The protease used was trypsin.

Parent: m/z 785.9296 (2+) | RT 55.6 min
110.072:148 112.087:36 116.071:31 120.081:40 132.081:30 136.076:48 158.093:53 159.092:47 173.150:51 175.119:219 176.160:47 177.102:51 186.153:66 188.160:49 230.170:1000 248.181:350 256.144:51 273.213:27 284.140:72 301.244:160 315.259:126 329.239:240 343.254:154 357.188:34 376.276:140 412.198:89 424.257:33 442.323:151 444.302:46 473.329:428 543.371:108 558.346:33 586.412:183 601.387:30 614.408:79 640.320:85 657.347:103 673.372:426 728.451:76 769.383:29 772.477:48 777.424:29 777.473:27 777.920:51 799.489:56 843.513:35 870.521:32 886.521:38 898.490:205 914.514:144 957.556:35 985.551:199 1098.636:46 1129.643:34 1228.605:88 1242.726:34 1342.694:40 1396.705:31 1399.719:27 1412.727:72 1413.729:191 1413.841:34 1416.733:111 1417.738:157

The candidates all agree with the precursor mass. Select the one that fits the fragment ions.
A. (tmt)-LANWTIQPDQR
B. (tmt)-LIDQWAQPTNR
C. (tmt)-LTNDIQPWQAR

(tmt)-LTNDIQPWQAR, listed as C. Matched fragment ions of the b and y series: 3 for A, 3 for B and 9 for C.

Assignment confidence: very strong
Ion assignments: 112.087: R-NH3 immonium, 158.093: y1-NH3, 159.092: W immonium, 175.119: y1, 230.170: cleaved tag, 315.259: a1, 343.254: b1, 357.188: y3-NH3, 412.198: internal QPW, 444.302: b2, 558.346: b3, 640.320: y5-NH3, 657.347: y5, 673.372: b4, 777.424: prec-NH3++, 777.920: prec-NH3++ isotope, 886.521: a6, 898.490: y7, 914.514: b6, 1228.605: y10
Another precursor seems to contribute: (tmt)-VLTANAADLPK(tmt) (2+), giving 376.276: y1, 442.323: b2, 473.329: y2, 543.371: b3, 586.412: y3, 614.408: b4, 728.451: b5, 772.477: y5, 799.489: b6, 843.513: y6, 870.521: b7, 957.556: y7, 985.551: b8, 1098.636: b9, 1129.643: y9, 1242.726: y10